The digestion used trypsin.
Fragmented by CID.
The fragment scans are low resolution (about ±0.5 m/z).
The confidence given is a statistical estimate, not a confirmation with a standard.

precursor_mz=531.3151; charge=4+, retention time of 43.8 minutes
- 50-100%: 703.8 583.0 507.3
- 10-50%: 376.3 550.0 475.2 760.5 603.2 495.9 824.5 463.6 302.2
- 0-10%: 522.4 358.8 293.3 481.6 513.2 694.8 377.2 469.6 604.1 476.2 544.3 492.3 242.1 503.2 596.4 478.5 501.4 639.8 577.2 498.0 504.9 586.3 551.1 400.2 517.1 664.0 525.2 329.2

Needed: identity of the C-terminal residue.
It is lysine (K).

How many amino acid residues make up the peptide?
15 residues.

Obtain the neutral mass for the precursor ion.
The calculation (m/z − 1.00728) × 4 returns 2121.231 Da.

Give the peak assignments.
y3 2+ = 302.2, y4 2+ = 358.8, y1 = 376.3, y1 isotope = 377.2, y2 = 475.2, y2 isotope = 476.2, y3-NH3 = 586.3, b9 2+ = 596.4, y3 = 603.2, y3 isotope = 604.1, b10 2+ = 639.8, b11 2+ = 703.8, b12 2+ = 760.5, b13 2+ = 824.5

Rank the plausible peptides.
[+229.1629]-LQQSHPLSASQIQVK[+229.1629] (99%)